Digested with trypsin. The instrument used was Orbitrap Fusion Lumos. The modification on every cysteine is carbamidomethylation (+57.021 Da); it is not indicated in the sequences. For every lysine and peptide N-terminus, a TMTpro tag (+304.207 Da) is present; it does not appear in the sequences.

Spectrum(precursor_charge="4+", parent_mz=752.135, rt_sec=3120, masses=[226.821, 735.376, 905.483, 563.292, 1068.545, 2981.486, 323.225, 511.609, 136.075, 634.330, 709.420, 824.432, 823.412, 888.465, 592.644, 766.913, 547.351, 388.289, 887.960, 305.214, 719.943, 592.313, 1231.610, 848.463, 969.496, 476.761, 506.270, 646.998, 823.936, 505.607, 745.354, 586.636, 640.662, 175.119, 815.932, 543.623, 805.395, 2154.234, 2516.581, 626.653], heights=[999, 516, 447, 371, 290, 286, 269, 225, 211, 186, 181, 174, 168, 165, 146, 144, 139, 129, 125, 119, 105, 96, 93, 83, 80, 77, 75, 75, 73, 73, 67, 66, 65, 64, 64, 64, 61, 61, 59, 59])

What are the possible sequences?
TASSGDYNKNQYYGITAGPAYR (0.99)

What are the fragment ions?
y1 (175.119), y4 (506.270), y5 (563.292), y6 (634.330), y7 (735.376), y8 (848.463), y9 (905.483), y10 (1068.545), y11 (1231.610), b6 (823.412), b9²⁺ (766.913), b10²⁺ (823.936), b11²⁺ (887.960), b12²⁺ (969.496), y9-NH3 (888.465), b6-H2O (805.395), int(NK) (547.351), immonium Y (136.075), intact tag (305.214)

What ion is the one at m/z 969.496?
m/z 969.496 represents b12²⁺, namely the first 12 residues (TASSGDYNKNQY), charge 2+.